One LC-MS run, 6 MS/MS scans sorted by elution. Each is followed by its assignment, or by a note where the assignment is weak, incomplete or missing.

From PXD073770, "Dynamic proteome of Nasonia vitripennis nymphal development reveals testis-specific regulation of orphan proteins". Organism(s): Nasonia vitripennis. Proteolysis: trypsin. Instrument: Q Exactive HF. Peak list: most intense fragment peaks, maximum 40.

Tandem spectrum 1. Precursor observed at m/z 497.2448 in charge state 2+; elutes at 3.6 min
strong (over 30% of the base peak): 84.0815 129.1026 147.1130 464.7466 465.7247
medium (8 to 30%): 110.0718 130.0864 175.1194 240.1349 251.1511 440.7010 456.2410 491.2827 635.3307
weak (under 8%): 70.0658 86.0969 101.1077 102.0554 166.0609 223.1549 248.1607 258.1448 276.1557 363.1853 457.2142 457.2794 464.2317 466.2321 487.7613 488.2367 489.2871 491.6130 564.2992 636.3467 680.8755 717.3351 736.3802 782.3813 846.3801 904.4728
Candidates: {"IHDGAHDTK": "likely", "RM(ox)PQTSEK at M+1": "long shot"}
Peaks accounted for (top candidate):
m/z 147.1130: y1
m/z 248.1607: y2
m/z 363.1853: y3
m/z 440.7010: y8^2
m/z 251.1511: b2
m/z 129.1026: y1-H2O
m/z 130.0864: y1-NH3
m/z 223.1549: a2
m/z 488.2367: p-H2O^2
m/z 84.0815: imm(K-NH3)
m/z 86.0969: imm(L/I)
m/z 101.1077: imm(K)
m/z 110.0718: imm(H)

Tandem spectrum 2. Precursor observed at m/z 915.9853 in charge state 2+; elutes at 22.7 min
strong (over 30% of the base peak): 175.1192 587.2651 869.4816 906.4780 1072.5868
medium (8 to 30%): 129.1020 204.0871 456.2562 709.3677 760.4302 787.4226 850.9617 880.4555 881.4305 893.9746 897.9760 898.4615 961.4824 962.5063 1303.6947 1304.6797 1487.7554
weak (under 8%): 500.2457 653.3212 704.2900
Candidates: unknown

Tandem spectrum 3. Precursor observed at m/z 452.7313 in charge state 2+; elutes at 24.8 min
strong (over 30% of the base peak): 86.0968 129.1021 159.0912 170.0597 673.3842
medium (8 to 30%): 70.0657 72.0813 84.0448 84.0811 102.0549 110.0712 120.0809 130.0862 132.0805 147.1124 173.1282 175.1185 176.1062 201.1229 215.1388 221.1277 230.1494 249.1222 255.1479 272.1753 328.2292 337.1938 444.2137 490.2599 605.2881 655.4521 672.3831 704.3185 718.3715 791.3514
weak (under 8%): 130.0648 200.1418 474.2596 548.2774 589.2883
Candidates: {"WLDSQQK": "very likely"}
Formula: C40H61N11O13
Peaks accounted for:
m/z 147.1124: y1
m/z 490.2599: y4
m/z 605.2881: y5
m/z 718.3715: y6
m/z 129.1021: y1-H2O
m/z 130.0862: y1-NH3
m/z 272.1753: a2
m/z 444.2137: p-NH3^2
m/z 84.0448: imm(Q-NH3)
m/z 84.0811: imm(K-NH3)
m/z 86.0968: imm(L/I)
m/z 159.0912: imm(W)

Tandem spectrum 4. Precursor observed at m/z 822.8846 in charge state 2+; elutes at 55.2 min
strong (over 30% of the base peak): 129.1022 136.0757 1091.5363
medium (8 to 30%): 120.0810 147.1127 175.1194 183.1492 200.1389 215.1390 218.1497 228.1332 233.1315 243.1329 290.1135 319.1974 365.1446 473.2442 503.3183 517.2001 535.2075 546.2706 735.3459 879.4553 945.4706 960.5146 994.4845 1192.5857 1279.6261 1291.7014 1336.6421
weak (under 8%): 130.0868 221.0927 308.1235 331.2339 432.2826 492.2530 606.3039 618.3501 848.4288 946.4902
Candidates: unassigned

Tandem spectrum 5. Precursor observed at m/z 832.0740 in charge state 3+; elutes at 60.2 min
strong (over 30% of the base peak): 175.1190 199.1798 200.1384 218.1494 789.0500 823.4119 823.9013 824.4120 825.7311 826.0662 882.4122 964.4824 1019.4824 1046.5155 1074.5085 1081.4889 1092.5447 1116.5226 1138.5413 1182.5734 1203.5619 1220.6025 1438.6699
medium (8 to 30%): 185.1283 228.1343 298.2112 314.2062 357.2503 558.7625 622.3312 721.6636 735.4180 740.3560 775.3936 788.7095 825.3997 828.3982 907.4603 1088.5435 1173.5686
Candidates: no confident match
A peptide near this m/z would explain some peaks: IISMQQGGDLGQVYR (2+), giving y1 175.1190, b3 314.2062, y5 622.3312, y6 735.4180, y8 907.4603, y9 964.4824, y10 1092.5447, y11 1220.6025, y13 1438.6699

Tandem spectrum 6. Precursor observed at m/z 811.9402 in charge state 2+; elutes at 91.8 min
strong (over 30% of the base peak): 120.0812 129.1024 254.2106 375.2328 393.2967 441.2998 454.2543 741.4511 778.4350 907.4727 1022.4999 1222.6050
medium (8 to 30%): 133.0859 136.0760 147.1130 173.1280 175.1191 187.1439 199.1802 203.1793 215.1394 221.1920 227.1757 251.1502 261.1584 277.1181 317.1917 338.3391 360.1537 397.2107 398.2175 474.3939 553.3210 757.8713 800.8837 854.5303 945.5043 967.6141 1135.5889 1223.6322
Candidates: unassigned